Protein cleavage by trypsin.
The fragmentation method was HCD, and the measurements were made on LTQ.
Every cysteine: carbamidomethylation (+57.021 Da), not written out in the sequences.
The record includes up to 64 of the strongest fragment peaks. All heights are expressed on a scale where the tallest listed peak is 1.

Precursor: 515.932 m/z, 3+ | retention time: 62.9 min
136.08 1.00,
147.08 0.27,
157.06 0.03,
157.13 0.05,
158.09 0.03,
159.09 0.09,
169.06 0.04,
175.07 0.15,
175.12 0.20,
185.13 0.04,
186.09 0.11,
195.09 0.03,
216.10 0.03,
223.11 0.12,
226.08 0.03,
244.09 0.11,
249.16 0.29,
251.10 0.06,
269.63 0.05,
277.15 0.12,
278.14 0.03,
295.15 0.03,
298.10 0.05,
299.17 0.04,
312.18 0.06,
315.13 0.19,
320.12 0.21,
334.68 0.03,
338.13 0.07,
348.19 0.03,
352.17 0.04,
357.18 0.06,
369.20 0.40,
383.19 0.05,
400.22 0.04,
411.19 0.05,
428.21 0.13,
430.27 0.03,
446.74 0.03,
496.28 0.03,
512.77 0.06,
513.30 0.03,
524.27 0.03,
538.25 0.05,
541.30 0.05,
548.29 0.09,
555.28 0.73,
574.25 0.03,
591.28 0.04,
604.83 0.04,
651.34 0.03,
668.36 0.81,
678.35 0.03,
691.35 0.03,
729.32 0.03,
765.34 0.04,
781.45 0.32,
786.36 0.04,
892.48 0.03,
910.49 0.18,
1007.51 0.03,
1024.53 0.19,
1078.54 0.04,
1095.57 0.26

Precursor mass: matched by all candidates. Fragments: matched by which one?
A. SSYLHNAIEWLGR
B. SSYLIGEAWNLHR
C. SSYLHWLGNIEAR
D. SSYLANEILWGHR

D, i.e. SSYLANEILWGHR. Count the b and y ions that match: 6 for A, 7 for B, 6 for C and 17 for D.

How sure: 0.99
Fragment annotation:
imm Y: 136.08
y_5: 668.36
y_4: 555.28
y_3: 369.20
y_6: 781.45
YL-CO internal: 249.16
a_2: 147.08
y_9: 1095.57
b_3-H2O: 320.12
y_1: 175.12
ANE internal: 315.13
y_8: 1024.53
y_7: 910.49
b_2: 175.07
LANE internal: 428.21
SY-CO internal: 223.11
YL internal: 277.15
AN internal: 186.09
NE internal: 244.09
imm W: 159.09
y_9^2: 548.29
b_3: 338.13
NEI internal: 357.18
y_2: 312.18
SY internal: 251.10
y_8^2: 512.77
y_4-NH3^2: 269.63
LA-CO internal: 157.13
y_4-NH3: 538.25
LA internal: 185.13
LAN internal: 299.17
y_10^2: 604.83
b_7: 765.34
y_3-NH3: 352.17
y_9-NH3: 1078.54
y_5-NH3: 651.34
y_1-NH3: 158.09
NE-CO internal: 216.10
NE-H2O internal: 226.08
y_7-H2O: 892.48
y_7-H2O^2: 446.74
y_4^2: 278.14
y_8-NH3: 1007.51
y_5^2: 334.68
y_2-NH3: 295.15
b_2-H2O: 157.06
GH internal: 195.09
YLA internal: 348.19